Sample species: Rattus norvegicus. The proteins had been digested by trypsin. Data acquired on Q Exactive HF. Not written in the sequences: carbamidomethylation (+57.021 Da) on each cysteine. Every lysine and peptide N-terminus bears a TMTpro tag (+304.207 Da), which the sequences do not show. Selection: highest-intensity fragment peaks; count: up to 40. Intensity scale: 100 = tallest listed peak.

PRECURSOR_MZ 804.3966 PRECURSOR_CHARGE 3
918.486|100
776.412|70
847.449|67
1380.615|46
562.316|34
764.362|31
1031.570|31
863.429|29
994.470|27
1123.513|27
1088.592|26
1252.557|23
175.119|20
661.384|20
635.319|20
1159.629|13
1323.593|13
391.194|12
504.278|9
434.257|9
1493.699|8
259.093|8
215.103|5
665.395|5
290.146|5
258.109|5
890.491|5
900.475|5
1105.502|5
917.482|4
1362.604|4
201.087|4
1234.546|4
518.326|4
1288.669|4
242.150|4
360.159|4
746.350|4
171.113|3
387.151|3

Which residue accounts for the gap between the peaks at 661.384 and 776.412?
The spacing of 115.028 matches aspartate (D), whose residue mass is 115.027.

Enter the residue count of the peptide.
Length: 19 residues.

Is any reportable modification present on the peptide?
No, none to report.

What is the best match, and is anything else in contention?
EQVDAALGAEEMVEMLTDR (0.99)

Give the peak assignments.
175.119 is y1 | 290.146 is y2 | 391.194 is y3 | 504.278 is y4 | 635.319 is y5 | 764.362 is y6 | 863.429 is y7 | 994.470 is y8 | 1123.513 is y9 | 1252.557 is y10 | 1323.593 is y11 | 1380.615 is y12 | 1493.699 is y13 | 434.257 is b1 | 562.316 is b2 | 661.384 is b3 | 776.412 is b4 | 847.449 is b5 | 918.486 is b6 | 1031.570 is b7 | 1088.592 is b8 | 1159.629 is b9 | 1288.669 is b10 | 746.350 is y6-H2O | 1105.502 is y9-H2O | 1234.546 is y10-H2O | 1362.604 is y12-H2O | 900.475 is b6-H2O | 890.491 is a6 | 171.113 is int LG | 201.087 is int AE | 215.103 is int VD | 242.150 is int ALG | 258.109 is int DAA | 259.093 is int EE | 360.159 is int EMV | 387.151 is int GAEE

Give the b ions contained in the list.
b1, b2, b3, b4, b5, b6, b7, b8, b9 and b10.

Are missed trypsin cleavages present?
Count: 0.

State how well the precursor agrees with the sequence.
Theoretical m/z = 804.3966, thus error = 0.0 ppm.